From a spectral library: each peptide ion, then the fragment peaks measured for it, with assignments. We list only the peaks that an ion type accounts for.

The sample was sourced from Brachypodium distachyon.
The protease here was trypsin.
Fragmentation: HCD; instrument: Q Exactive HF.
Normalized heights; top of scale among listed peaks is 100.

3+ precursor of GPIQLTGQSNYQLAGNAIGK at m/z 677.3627
127.09 8 a2
129.10 24 y1-H2O
130.09 7 y1-NH3
136.08 100 Y immonium
147.11 13 y1
155.08 18 b2
186.09 5 internal GQ
186.12 4 y2-H2O
187.14 6 internal LT-CO
197.13 4 internal LT-H2O
202.08 4 internal SN
204.13 22 y2
215.14 6 internal LT
240.17 7 a3
242.15 5 internal IQ
243.11 8 internal AGN
268.17 13 b3
292.13 8 internal YQ
314.14 11 internal AGNA
317.22 12 y3
339.20 4 internal PIQ
388.25 5 y4
396.23 10 b4
502.30 4 y5
509.31 9 b5
559.32 25 y6
610.36 7 b6
630.36 42 y7
743.44 33 y8
795.43 5 b8
854.48 9 y9-NH3
871.50 7 y9
873.45 5 y17-NH3(2+)
979.48 4 b10-NH3
Estimated confidence: 99%

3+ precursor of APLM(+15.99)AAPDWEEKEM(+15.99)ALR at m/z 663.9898
141.10 57 a2
158.09 100 y1-NH3
159.09 45 W immonium
169.10 86 b2
175.12 40 y1
240.13 22 internal AAP
264.17 15 b3-H2O
282.18 22 b3
290.12 17 internal M(+15.99)AA
358.18 26 internal PLM(+15.99)
429.22 28 b4
500.25 31 b5
553.28 23 b6-H2O
604.29 26 y9(2+)
635.32 30 y5
678.33 19 y11-CH4SO(2+)
710.34 37 y11(2+)
763.41 18 y6
781.37 23 y13(2+)
783.37 25 b8
854.88 17 y14(2+)
892.46 18 y7
1355.66 15 y11-CH4SO
1419.64 24 y11
Estimated confidence: 99%

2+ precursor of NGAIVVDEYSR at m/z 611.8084
136.08 23 Y immonium
144.08 7 a2
158.09 9 y1-NH3
172.07 45 b2
175.12 39 y1
215.12 17 a3
225.10 8 b3-H2O
226.08 30 b3-NH3
242.15 6 internal GAI
243.11 100 b3
356.19 19 b4
425.21 8 y3
554.26 23 y4
602.81 6 parent-H2O(2+)
669.28 21 y5
768.35 49 y6
867.42 77 y7
980.50 41 y8
Estimated confidence: 99%